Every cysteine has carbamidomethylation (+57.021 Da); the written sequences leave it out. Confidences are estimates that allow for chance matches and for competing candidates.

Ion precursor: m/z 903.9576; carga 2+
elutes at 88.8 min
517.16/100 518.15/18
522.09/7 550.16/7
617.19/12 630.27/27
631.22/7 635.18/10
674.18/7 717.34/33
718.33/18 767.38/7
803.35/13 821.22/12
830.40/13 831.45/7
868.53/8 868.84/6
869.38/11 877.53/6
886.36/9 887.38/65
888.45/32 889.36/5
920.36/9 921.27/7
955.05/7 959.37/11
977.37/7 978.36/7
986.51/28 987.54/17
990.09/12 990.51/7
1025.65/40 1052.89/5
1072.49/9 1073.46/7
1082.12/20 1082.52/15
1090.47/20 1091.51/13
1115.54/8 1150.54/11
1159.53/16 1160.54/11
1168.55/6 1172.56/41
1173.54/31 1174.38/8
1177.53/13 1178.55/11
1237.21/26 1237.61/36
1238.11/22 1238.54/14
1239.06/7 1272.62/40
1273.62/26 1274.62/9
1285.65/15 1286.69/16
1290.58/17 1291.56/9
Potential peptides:
#1 TADSFLGEVGLSIPSGEK	near certain
Modifications: none
Formula: C79H127N19O29
Monoisotopic mass: 1805.9047 Da
Source protein: M20/M25/M40 family metallo-hydrolase (HLI17_27990, A0A7Y2RA57)
Position in protein: 276-293
Measured neutral mass: 1805.901 Da
Explained peaks:
mz,ion
517.16,y5
630.27,y6
717.34,y7
830.40,y8
887.38,y9
986.51,y10
1115.54,y11
1172.56,y12
1285.65,y13
522.09,b5
635.18,b6
821.22,b8
920.36,b9
977.37,b10
1090.47,b11
1177.53,b12
1290.58,b13
869.38,y9-18
617.19,b6-18
674.18,b7-18
803.35,b8-18
959.37,b10-18
1072.49,b11-18
1159.53,b12-18
1272.62,b13-18
518.15,y5 isotope
631.22,y6 isotope
718.33,y7 isotope
831.45,y8 isotope
888.45,y9 isotope
987.54,y10 isotope
1091.51,b11 isotope
1160.54,b12-18 isotope
1173.54,y12 isotope
1178.55,b12 isotope
1273.62,b13-18 isotope
1291.56,b13 isotope

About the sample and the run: Sample from Rhizobium cf. leguminosarum. Experimental condition: material: whole cell lysate; treatment: sulfoquinovose. Peptides were produced with trypsin as the protease. The spectra come from LTQ Orbitrap Elite, and fragmentation was by CID. MS2 resolution: low (0.5 m/z tolerance).